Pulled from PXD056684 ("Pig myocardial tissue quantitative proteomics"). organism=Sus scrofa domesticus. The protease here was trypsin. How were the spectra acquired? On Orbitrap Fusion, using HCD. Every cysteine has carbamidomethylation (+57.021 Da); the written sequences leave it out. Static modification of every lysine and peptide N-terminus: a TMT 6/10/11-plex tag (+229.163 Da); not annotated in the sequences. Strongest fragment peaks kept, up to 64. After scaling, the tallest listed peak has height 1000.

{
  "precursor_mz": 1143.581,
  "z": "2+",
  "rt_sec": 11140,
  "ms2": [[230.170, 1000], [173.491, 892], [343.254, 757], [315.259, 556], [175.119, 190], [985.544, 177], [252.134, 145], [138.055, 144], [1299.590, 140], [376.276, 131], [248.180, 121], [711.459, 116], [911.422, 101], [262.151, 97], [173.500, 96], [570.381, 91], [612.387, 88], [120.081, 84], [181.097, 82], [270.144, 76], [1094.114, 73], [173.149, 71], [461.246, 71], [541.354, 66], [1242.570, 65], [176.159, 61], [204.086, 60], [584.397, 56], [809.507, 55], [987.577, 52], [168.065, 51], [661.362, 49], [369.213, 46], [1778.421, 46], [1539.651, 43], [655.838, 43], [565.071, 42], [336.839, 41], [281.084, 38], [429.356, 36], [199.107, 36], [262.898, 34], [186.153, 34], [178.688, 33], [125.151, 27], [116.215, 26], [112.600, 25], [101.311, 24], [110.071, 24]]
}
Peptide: LPTAVFEGPSFGYTEQSAR
Match probability: 0.99
Molecular formula: C101[13C]4H157N24[15N]O32; Residues whose order the peaks leave open: P2-T3, F6-E7, P9-F11, G12-E15, Q16-A18
Ion assignments:
- 120.081: Imm-F
- 175.119: y1
- 230.170: tag ion
- 252.134: internal PTA-18
- 270.144: internal PTA
- 315.259: a1
- 343.254: b1
- 369.213: internal PTAV
- 461.246: y4
- 541.354: b3
- 584.397: a4
- 612.387: b4
- 711.459: b5
- 911.422: y8
- 987.577: b7
- 1242.570: y11
- 1299.590: y12